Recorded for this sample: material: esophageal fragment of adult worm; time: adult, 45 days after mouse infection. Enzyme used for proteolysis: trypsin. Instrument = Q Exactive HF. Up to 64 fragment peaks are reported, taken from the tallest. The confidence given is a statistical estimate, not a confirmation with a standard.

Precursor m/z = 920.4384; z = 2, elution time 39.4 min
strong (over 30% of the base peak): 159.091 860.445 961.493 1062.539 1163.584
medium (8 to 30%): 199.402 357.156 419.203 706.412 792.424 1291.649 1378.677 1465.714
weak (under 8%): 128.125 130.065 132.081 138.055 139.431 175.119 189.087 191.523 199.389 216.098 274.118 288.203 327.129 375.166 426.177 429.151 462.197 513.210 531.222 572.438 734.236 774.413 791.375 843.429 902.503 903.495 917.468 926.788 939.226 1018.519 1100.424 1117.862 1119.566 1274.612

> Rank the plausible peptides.
STWSSQTTTPSGTTELR (secure, 99%)

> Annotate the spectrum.
| m/z | ion |
|---|---|
| 159.091 | imm. W |
| 175.119 | y1 |
| 189.087 | b2 |
| 216.098 | internal SQ |
| 274.118 | internal WS |
| 288.203 | y2 |
| 357.156 | b3-H2O |
| 375.166 | b3 |
| 462.197 | b4 |
| 531.222 | b5-H2O |
| 843.429 | y8-NH3 |
| 860.445 | y8 |
| 961.493 | y9 |
| 1062.539 | y10 |
| 1163.584 | y11 |
| 1274.612 | y12-NH3 |
| 1291.649 | y12 |
| 1378.677 | y13 |
| 1465.714 | y14 |

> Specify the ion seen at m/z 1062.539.
That peak, m/z 1062.539, is y10: the last 10 residues (TTPSGTTELR), charge 1+.

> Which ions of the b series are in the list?
b2, b3 and b4.